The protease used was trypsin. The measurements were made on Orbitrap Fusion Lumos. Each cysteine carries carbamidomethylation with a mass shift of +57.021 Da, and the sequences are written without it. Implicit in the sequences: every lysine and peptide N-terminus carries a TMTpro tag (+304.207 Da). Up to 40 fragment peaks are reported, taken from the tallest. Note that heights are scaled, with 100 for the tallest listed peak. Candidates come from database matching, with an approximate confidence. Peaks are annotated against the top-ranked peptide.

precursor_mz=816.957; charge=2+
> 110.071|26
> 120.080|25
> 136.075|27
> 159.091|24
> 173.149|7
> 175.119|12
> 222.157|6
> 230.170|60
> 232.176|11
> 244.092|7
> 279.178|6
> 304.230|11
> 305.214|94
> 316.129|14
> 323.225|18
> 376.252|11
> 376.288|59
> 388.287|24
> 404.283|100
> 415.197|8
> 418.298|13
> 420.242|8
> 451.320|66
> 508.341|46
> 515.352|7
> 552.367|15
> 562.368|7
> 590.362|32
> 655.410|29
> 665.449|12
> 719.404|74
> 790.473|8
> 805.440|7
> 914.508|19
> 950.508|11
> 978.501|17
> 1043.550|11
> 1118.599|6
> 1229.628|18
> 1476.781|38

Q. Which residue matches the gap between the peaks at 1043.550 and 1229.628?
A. The residue mass of tryptophan (W) is 186.079, which matches the gap of 186.078.

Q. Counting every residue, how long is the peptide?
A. It contains 8 residues.

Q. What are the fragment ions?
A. b1 404.283, tag ion 305.214, b3 719.404, y1 451.320, a1 376.288, y2 508.341, b2 590.362, y3 655.410, F immonium 120.080, W immonium 159.091, y5 914.508, y7 1229.628, b5 978.501, int WE 316.129, a5 950.508, y6 1043.550, int WEV 415.197, a2 562.368

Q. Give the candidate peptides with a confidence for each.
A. VWEVCFGK - secure

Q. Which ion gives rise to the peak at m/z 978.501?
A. Ion: b5. m/z: 978.501. Corresponds to the first 5 residues (VWEVC), charge 1+.

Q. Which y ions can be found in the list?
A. y1, y2, y3, y5, y6 and y7.